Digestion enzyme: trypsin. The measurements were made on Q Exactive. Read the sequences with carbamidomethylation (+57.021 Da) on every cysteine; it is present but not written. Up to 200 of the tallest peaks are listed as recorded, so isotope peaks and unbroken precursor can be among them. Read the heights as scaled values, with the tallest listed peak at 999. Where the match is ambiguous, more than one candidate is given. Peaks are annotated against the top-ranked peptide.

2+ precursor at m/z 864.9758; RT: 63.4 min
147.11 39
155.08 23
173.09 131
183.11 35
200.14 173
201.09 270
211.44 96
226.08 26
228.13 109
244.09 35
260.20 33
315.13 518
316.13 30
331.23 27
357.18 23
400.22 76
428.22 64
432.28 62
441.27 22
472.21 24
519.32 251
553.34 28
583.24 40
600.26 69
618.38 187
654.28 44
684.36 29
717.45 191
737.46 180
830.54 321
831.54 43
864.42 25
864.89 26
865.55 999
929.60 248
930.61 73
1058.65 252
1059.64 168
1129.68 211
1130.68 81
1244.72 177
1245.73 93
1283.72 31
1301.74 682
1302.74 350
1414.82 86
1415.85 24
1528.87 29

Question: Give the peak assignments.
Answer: {"1301.74": "y13", "315.13": "b3", "1302.74": "y13 isotope", "830.54": "y8", "201.09": "b2", "1058.65": "y10", "519.32": "y5", "929.60": "y9", "1129.68": "y11", "717.45": "y7", "618.38": "y6", "1244.72": "y12", "200.14": "internal-NL-28", "173.09": "a2", "228.13": "internal-NL", "1245.73": "y12 isotope", "1414.82": "y14", "1130.68": "y11 isotope", "400.22": "a4", "930.61": "y9 isotope", "600.26": "b6", "428.22": "b4", "432.28": "y4", "654.28": "b7-17", "831.54": "y8 isotope", "583.24": "b6-17", "147.11": "y1", "244.09": "internal-EN", "260.20": "y2", "1283.72": "y13-18", "316.13": "b3 isotope", "1528.87": "y15", "331.23": "y3", "226.08": "internal-EN-18", "357.18": "internal-ENL", "441.27": "internal-EVIV"}

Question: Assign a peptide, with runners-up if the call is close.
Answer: AENLGDAEVIVVSTAIK - 99%

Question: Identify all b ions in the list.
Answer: b2, b3, b4 and b6.

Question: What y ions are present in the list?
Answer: y1, y2, y3, y4, y5, y6, y7, y8, y9, y10, y11, y12, y13, y14 and y15.